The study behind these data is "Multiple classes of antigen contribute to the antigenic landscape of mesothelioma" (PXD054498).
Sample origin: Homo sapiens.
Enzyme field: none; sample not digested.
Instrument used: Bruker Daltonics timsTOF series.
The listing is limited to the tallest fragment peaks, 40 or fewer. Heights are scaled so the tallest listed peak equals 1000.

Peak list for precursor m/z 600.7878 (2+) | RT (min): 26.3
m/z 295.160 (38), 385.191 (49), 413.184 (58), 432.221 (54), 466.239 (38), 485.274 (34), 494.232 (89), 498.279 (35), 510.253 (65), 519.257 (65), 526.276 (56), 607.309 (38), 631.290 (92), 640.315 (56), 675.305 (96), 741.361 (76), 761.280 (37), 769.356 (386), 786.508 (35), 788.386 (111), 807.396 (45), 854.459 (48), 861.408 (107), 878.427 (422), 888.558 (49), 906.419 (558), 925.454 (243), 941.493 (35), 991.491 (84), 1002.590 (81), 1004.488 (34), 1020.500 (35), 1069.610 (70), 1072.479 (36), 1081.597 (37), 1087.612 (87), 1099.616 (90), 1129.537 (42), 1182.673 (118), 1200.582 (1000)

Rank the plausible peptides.
AGFHLNEHLY (0.99)

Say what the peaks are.
295.160 y2 | 385.191 b7²⁺ | 413.184 b4 | 432.221 y3 | 494.232 int(HLNE) | 498.279 a5 | 510.253 b9²⁺ | 526.276 b5 | 640.315 b6 | 675.305 y5 | 741.361 a7 | 769.356 b7 | 788.386 y6 | 878.427 a8 | 906.419 b8 | 925.454 y7 | 1129.537 y9 | 1200.582 precursor
Probably mixed in: TPDTGRILSKL, charge 2, m/z 600.85; its peaks: 786.508 y7 | 854.459 b8 | 941.493 b9 | 1002.590 y9